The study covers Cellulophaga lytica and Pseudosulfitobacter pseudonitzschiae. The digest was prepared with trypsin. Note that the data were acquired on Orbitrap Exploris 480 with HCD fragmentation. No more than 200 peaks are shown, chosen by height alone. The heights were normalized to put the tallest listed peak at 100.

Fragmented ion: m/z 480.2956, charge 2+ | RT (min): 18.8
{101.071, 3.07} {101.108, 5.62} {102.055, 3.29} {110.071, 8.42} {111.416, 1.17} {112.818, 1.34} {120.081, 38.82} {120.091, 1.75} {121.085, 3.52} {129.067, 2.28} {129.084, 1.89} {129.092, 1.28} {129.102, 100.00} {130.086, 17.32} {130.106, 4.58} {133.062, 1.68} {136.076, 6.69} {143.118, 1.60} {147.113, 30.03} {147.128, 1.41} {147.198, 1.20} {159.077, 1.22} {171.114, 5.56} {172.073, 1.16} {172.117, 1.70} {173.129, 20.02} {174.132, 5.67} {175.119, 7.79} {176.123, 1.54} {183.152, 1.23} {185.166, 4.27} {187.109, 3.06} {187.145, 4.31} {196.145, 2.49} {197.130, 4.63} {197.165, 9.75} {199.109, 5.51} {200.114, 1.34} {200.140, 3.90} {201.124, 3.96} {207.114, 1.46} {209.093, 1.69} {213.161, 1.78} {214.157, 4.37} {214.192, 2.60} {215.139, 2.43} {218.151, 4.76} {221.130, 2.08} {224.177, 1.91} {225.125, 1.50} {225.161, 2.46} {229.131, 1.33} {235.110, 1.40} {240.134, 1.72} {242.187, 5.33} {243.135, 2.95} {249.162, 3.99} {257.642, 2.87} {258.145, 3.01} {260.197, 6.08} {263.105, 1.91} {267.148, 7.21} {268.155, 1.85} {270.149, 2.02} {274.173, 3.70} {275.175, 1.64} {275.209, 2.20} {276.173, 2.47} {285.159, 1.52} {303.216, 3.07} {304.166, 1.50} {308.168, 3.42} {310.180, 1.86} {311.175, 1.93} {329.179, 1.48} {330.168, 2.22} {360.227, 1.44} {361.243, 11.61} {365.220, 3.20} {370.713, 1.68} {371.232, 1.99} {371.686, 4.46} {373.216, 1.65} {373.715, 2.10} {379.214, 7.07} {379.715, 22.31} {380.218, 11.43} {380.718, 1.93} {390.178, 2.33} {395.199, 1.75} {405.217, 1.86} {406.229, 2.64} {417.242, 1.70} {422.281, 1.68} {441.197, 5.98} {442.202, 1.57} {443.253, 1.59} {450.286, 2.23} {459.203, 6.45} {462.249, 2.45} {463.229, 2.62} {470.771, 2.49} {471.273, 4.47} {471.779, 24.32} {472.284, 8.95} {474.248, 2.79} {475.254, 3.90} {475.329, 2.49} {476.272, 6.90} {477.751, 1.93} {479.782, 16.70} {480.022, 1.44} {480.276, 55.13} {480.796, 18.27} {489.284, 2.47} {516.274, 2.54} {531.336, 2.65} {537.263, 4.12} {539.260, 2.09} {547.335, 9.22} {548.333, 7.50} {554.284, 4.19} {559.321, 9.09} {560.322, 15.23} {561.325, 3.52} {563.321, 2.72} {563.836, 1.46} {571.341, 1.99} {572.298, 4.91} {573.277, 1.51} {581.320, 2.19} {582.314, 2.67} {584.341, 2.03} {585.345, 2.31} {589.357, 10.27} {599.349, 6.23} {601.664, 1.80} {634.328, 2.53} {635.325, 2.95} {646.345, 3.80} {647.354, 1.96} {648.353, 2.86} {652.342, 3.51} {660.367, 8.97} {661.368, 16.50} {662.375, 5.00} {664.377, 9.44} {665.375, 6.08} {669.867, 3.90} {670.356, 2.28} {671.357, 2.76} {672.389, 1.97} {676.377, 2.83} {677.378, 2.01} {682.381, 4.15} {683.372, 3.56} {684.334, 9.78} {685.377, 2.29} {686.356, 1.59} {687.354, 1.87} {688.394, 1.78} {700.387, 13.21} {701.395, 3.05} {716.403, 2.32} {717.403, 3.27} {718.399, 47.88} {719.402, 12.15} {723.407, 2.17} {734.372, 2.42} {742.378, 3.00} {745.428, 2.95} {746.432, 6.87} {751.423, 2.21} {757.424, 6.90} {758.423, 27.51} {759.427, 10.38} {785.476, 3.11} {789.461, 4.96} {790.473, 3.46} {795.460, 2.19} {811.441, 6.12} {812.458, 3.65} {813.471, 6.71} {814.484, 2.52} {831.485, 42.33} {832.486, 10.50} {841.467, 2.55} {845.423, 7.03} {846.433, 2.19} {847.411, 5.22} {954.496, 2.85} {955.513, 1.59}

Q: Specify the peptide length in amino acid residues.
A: A total of 8 residues.

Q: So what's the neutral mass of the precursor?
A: 958.577 Da; that is (m/z − 1.00728) times 2.

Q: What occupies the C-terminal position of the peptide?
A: K, that is, lysine.

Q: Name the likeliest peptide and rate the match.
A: KIEIDTLK
Estimated confidence: 99%

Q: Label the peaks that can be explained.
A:
101.11  a1
102.06  immonium E
129.10  y1-H2O
130.09  y1-NH3
130.11  y1-H2O isotope
147.11  y1
214.19  a2
224.18  b2-H2O
225.16  b2-NH3
242.19  b2
260.20  y2
330.17  int. IDT
361.24  y3
371.23  b3
443.25  int. IDTL
471.78  p-NH3^2
472.28  p-NH3^2 isotope
476.27  y4
571.34  y5-H2O
582.31  b5-NH3
589.36  y5
672.39  a6
682.38  b6-H2O
700.39  b6
701.40  b6 isotope
718.40  y6
719.40  y6 isotope
785.48  a7
795.46  b7-H2O
813.47  b7
831.49  y7
832.49  y7 isotope

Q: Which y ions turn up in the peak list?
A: y1, y2, y3, y4, y5, y6 and y7.